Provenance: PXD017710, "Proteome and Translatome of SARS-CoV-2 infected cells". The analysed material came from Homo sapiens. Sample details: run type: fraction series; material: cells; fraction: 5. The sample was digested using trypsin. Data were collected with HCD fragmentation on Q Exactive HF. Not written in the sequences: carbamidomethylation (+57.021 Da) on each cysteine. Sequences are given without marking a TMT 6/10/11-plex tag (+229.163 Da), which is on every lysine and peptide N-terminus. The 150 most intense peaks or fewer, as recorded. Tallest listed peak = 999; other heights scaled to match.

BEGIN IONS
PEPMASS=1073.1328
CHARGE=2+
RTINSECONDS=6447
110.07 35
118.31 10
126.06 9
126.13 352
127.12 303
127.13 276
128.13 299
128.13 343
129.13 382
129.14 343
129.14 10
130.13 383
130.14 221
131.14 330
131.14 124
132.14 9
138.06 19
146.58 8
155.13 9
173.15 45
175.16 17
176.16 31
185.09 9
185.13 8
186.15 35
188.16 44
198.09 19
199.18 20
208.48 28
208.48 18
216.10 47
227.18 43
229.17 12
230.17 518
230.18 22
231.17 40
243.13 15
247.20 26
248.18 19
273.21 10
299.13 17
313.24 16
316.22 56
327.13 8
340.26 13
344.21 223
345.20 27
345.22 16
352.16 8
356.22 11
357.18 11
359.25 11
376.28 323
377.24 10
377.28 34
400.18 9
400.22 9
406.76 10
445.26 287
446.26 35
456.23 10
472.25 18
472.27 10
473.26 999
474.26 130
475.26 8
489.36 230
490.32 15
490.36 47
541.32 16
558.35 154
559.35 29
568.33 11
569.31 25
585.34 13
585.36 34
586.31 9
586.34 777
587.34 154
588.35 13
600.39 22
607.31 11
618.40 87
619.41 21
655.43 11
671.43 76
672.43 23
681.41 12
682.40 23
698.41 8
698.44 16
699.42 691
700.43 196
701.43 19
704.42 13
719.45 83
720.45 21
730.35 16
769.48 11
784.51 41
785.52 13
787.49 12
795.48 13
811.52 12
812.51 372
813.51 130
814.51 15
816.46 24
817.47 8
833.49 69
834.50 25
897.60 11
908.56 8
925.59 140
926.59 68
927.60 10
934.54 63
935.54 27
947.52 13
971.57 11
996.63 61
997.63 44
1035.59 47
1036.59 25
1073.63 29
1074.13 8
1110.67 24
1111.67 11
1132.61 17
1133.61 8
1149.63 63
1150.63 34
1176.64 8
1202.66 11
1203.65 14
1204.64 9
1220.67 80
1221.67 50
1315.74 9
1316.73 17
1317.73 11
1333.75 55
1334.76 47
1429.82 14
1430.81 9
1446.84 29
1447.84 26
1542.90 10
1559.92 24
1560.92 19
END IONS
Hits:
* NEIIILANTTNTELK, probability 99%
Molecular formula: C89[13C]8H167N21[15N]2O30; Calculated mass: 2144.2458 Da; Measured neutral mass: 2144.251 Da; Order not fixed by the main ion series: none
Peak assignments:
  473.26 b2+
  586.34 b3+
  699.42 b4+
  230.17 whole tag
  130.13 reporter
  129.13 reporter
  812.51 b5+
  126.13 reporter
  128.13 reporter
  129.14 reporter
  131.14 reporter
  376.28 y1+
  127.12 reporter
  128.13 reporter
  445.26 a2+
  127.13 reporter
  489.36 y2+
  344.21 b1+
  130.14 reporter
  700.43 b4+ 13C
  558.35 a3+
  587.34 b3+ 13C
  925.59 b6+
  474.26 b2+ 13C
  813.51 b5+ 13C
  131.14 reporter
  618.40 y3+
  719.45 y4+
  1220.67 y9+
  671.43 a4+
  833.49 y5+
  926.59 b6+ 13C
  934.54 y6+
  1149.63 y8+
  996.63 b7+
  316.22 a1+
  1333.75 y10+
  1221.67 y9+ 13C
  490.36 y2+ 13C
  1035.59 y7+
  1334.76 y10+ 13C
  216.10 internal NT
  997.63 b7+ 13C
  227.18 internal II
  784.51 a5+
  231.17 whole tag 13C
  446.26 a2+ 13C
  377.28 y1+ 13C
  1150.63 y8+ 13C
  559.35 a3+ 13C
  1446.84 y11+
  935.54 y6+ 13C
  1447.84 y11+ 13C
  569.31 b3-NH3+
  1036.59 y7+ 13C
  834.50 y5+ 13C
  1559.92 y12+
  816.46 y5-NH3+
  1110.67 b8+
  682.40 b4-NH3+
  672.43 a4+ 13C
  600.39 y3-H2O+
  720.45 y4+ 13C
  619.41 y3+ 13C
  199.18 internal II-CO
  198.09 internal NT-H2O
  1560.92 y12+ 13C
  701.43 y4-H2O+
  1316.73 y10-NH3+
  1132.61 y8-NH3+
  345.22 b1+ 13C
  814.51 b5+ 13C2
  243.13 internal EI
  1203.65 y9-NH3+
  1429.82 y11-NH3+
  588.35 b3+ 13C2
  785.52 a5+ 13C
  795.48 b5-NH3+
  340.26 internal III
  681.41 b4-H2O+
  1111.67 b8+ 13C
  897.60 a6+
  356.22 internal EII
  1202.66 y9-H2O+
  1317.73 y10-NH3+ 13C
  359.25 y1-NH3+
  568.33 b3-H2O+
  927.60 b6+ 13C2
  456.23 b2-NH3+
  1542.90 y12-NH3+
  129.14 reporter
  1430.81 y11-NH3+ 13C
  132.14 reporter 13C
  1315.74 y10-H2O+
  400.22 internal LANT
  908.56 b6-NH3+
  1133.61 y8-NH3+ 13C
  475.26 b2+ 13C2
  817.47 y5-NH3+ 13C
  185.13 internal LA